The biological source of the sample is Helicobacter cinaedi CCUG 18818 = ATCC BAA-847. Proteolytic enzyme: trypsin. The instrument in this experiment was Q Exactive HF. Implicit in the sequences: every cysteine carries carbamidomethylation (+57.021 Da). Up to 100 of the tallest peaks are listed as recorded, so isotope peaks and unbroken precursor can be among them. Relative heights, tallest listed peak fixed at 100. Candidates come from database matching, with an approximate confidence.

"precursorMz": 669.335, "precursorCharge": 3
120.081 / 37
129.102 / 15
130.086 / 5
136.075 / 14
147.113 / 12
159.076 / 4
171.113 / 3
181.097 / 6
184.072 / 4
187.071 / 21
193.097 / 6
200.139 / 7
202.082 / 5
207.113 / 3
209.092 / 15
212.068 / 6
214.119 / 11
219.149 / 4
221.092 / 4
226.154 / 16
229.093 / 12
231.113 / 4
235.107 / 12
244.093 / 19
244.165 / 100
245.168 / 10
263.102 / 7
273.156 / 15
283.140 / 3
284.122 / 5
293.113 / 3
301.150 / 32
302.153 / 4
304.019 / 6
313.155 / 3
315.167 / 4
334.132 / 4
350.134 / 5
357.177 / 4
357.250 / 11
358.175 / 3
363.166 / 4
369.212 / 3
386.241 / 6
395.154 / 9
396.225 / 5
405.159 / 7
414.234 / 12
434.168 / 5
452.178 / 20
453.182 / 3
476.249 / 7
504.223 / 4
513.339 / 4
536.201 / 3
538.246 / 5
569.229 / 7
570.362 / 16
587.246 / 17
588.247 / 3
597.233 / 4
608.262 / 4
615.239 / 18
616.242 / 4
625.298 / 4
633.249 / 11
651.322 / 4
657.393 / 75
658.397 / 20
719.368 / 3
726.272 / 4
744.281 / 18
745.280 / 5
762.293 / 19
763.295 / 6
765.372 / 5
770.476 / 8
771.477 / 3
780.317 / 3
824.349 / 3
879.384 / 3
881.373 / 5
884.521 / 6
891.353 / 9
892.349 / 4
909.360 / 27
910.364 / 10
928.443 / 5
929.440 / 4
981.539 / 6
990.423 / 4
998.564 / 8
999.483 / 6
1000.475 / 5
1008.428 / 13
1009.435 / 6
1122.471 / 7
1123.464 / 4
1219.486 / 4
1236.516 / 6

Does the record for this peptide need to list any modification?
No, none to report.

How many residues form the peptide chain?
The peptide is 19 residues long.

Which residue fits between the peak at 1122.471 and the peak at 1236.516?
Gap 114.045: asparagine (N), residue mass 114.043.

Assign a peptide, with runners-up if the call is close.
EPGEGYEFVNNISGGVIPK (firm, 99%)

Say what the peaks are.
| m/z | ion |
|---|---|
| 120.081 | imm F |
| 129.102 | y1-H2O |
| 130.086 | y1-NH3 |
| 136.075 | imm Y |
| 147.113 | y1 |
| 159.076 | GE-CO internal |
| 184.072 | SGG-H2O internal |
| 187.071 | GE internal |
| 193.097 | GY-CO internal |
| 202.082 | SGG internal |
| 209.092 | b2-H2O |
| 214.119 | VN internal |
| 221.092 | GY internal |
| 226.154 | y2-H2O |
| 229.093 | NN internal |
| 244.093 | GEG internal |
| 244.165 | y2 |
| 245.168 | y2 iso1 |
| 284.122 | b3 |
| 293.113 | YE internal |
| 301.150 | SGGV internal |
| 302.153 | SGGV internal iso1 |
| 315.167 | NIS internal |
| 350.134 | EGY internal |
| 357.250 | y3 |
| 395.154 | b4-H2O |
| 452.178 | b5-H2O |
| 453.182 | b5-H2O iso1 |
| 513.339 | y5 |
| 570.362 | y6 |
| 615.239 | b6-H2O |
| 616.242 | b6-H2O iso1 |
| 633.249 | b6 |
| 657.393 | y7 |
| 658.397 | y7 iso1 |
| 744.281 | b7-H2O |
| 745.280 | b7-H2O iso1 |
| 762.293 | b7 |
| 763.295 | b7 iso1 |
| 770.476 | y8 |
| 771.477 | y8 iso1 |
| 881.373 | a8 |
| 884.521 | y9 |
| 891.353 | b8-H2O |
| 892.349 | b8-H2O iso1 |
| 909.360 | b8 |
| 910.364 | b8 iso1 |
| 981.539 | y10-NH3 |
| 990.423 | b9-H2O |
| 998.564 | y10 |
| 1008.428 | b9 |
| 1009.435 | b9 iso1 |
| 1122.471 | b10 |
| 1219.486 | b11-NH3 |
| 1236.516 | b11 |

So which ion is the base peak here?
The peak at m/z 244.165 is assigned to y2, which represents the last 2 residues (PK), charge 1+.

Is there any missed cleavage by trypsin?
No missed sites.